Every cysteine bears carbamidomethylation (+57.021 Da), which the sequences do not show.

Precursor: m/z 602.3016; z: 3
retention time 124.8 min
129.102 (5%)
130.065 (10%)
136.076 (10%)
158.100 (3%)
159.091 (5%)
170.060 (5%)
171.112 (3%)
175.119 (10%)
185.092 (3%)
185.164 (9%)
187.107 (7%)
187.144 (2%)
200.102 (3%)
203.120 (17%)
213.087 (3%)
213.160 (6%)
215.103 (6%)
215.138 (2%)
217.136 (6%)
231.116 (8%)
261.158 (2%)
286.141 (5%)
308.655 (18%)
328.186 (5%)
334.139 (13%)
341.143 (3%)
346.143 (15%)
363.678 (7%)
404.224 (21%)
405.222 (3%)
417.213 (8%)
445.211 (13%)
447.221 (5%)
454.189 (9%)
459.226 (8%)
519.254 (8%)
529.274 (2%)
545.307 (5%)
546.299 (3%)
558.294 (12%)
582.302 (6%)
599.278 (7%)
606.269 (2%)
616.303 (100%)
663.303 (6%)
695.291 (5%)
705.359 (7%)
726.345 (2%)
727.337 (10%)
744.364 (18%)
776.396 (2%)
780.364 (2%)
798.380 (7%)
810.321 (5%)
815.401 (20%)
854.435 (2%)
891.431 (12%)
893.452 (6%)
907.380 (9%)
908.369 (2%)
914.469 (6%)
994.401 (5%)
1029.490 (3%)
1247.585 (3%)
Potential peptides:
#1 MVDVIFADVAQPDQTR: confident, 99%
Molecular formula: C78H125N21O26S
Intensity explained: 75%
Cleavages seen: 13 of 15
Observed mass: 1803.883 Da
Residues whose order the peaks leave open: M1-V2, Q14-T15
Peaks accounted for:
175.119: y1
404.224: y3
519.254: y4
616.303: y5
308.655: y5++
744.364: y6
815.401: y7
914.469: y8
1029.490: y9
1247.585: y11
231.116: b2
346.143: b3
445.211: b4
558.294: b5
705.359: b6
776.396: b7
891.431: b8
599.278: y5-NH3
726.345: y6-H2O
727.337: y6-NH3
363.678: y6-H2O++
798.380: y7-NH3
203.120: a2
417.213: a4
171.112: VA internal
185.092: PD-CO internal
185.164: VI-CO internal
187.107: VD-CO internal
200.102: AQ internal
213.087: PD internal
213.160: VI internal
215.103: VD internal
261.158: IF internal
286.141: ADV internal
328.186: DVI internal
334.139: FAD internal
341.143: QPD internal
447.221: IFAD internal

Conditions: Source species: Homo sapiens. Sample details: strain: K562; treatment: none (nuclear proteome); extract: nuclear extract, FASP digest; method: label-free, SAX fractionation; fraction: SAX pH 4. Fragmentation = HCD.